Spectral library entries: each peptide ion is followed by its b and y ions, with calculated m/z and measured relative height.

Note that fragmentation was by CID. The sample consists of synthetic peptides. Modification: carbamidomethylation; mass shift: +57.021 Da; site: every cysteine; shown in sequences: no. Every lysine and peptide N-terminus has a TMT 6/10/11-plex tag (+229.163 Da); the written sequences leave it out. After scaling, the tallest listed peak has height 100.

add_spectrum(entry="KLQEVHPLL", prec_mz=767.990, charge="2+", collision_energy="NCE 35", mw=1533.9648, moz=[342.239, 479.298, 528.845, 578.366, 587.428, 597.374, 645.900, 700.512, 702.442, 828.571, 957.613, 1056.682, 1193.741], rel=[7, 14, 23, 3, 2, 100, 12, 1, 25, 2, 13, 20, 24], assignment=["y3", "y4", "b5(2+)", "y5", "b1", "b6(2+)", "b7(2+)", "b2", "b8(2+)", "b3", "b4", "b5", "b6"])

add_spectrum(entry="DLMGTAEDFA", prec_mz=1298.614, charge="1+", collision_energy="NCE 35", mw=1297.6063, moz=[458.281, 589.322, 646.343, 747.391, 818.428, 947.471, 954.424, 1062.497, 1209.566], rel=[7, 12, 8, 14, 14, 24, 2, 100, 45], assignment=["b2", "b3", "b4", "b5", "b6", "b7", "y9", "b8", "b9"])

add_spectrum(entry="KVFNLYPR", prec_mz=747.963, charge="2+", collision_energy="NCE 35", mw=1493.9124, moz=[272.172, 274.663, 435.235, 474.308, 530.850, 548.319, 587.428, 612.381, 660.908, 662.362, 686.497, 809.430, 833.565, 908.499, 947.608, 1060.692, 1223.755, 1320.808], rel=[11, 1, 12, 64, 77, 13, 40, 100, 13, 10, 17, 19, 10, 40, 28, 37, 66, 21], assignment=["y2", "y4(2+)", "y3", "b4(2+)", "b5(2+)", "y4", "b1", "b6(2+)", "b7(2+)", "y5", "b2", "y6", "b3", "y7", "b4", "b5", "b6", "b7"])

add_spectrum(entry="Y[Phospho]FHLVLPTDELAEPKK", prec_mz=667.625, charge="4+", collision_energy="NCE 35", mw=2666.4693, moz=[376.276, 379.167, 415.797, 435.709, 473.200, 480.318, 485.243, 515.837, 529.312, 541.786, 567.006, 572.379, 590.312, 620.268, 636.900, 637.724, 694.414, 698.349, 744.937, 757.327, 762.870, 764.741, 793.464, 819.413, 830.586, 850.006, 870.411, 899.540, 919.452, 956.082, 959.629, 969.480, 1082.564], rel=[3, 17, 9, 20, 2, 4, 45, 8, 13, 22, 12, 4, 1, 2, 8, 2, 5, 4, 7, 5, 3, 1, 100, 3, 3, 32, 2, 13, 4, 2, 1, 4, 5], assignment=["y1", "b3(2+)", "y3(2+)", "b4(2+)", "b1", "y4(2+)", "b5(2+)", "y5(2+)", "y10(3+)", "b6(2+)", "y11(3+)", "y6(2+)", "b7(2+)", "b2", "y7(2+)", "y13(3+)", "y8(2+)", "b9(2+)", "y9(2+)", "b3", "b10(2+)", "b15(3+)", "y10(2+)", "b11(2+)", "y3", "y11(2+)", "b4", "y12(2+)", "b13(2+)", "y13(2+)", "y4", "b5", "b6"])

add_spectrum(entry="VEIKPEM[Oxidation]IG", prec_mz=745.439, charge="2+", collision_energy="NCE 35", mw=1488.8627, moz=[329.239, 336.159, 458.281, 465.201, 513.342, 562.254, 571.365, 577.863, 651.381, 707.923, 919.512, 928.623, 1032.596, 1154.719, 1161.639], rel=[21, 2, 37, 41, 6, 16, 19, 100, 52, 36, 17, 54, 18, 4, 20], assignment=["b1", "y3", "b2", "y4", "b5(2+)", "y5", "b3", "b6(2+)", "b7(2+)", "b8(2+)", "y6", "b4", "y7", "b6", "y8"])

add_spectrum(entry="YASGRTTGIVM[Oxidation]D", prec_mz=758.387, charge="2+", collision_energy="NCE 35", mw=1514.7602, moz=[281.080, 380.149, 393.234, 464.271, 483.240, 483.764, 493.233, 512.275, 550.254, 551.303, 562.274, 568.817, 608.324, 618.351, 651.302, 691.869, 764.425, 865.473, 908.451, 965.472, 966.521, 1023.542, 1052.504, 1123.541, 1136.626, 1235.695], rel=[7, 6, 16, 14, 1, 3, 2, 9, 1, 9, 1, 35, 7, 100, 5, 100, 4, 4, 1, 6, 7, 2, 12, 21, 17, 13], assignment=["y2", "y3", "b1", "b2", "y9(2+)", "b7(2+)", "y4", "b8(2+)", "y5", "b3", "y11(2+)", "b9(2+)", "b4", "b10(2+)", "y6", "b11(2+)", "b5", "b6", "y8", "y9", "b7", "b8", "y10", "y11", "b9", "b10"])

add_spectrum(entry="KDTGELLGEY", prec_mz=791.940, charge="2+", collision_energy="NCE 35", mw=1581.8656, moz=[481.229, 495.287, 551.829, 587.428, 594.313, 608.371, 636.882, 701.403, 702.455, 860.524, 881.425, 989.567, 1102.651, 1215.735, 1272.756], rel=[6, 35, 56, 3, 9, 61, 34, 100, 20, 2, 3, 9, 8, 3, 2], assignment=["y4", "b5(2+)", "b6(2+)", "b1", "y5", "b7(2+)", "b8(2+)", "b9(2+)", "b2", "b4", "y8", "b5", "b6", "b7", "b8"])

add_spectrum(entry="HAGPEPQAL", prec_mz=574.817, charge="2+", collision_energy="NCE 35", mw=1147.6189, moz=[296.674, 361.195, 367.229, 409.722, 428.250, 438.266, 473.751, 495.288, 509.269, 654.346, 711.367, 721.383, 782.404, 818.436], rel=[7, 4, 4, 3, 29, 6, 80, 10, 100, 2, 4, 60, 3, 1], assignment=["b4(2+)", "b5(2+)", "b1", "b6(2+)", "y4", "b2", "b7(2+)", "b3", "b8(2+)", "y6", "y7", "b5", "y8", "b6"])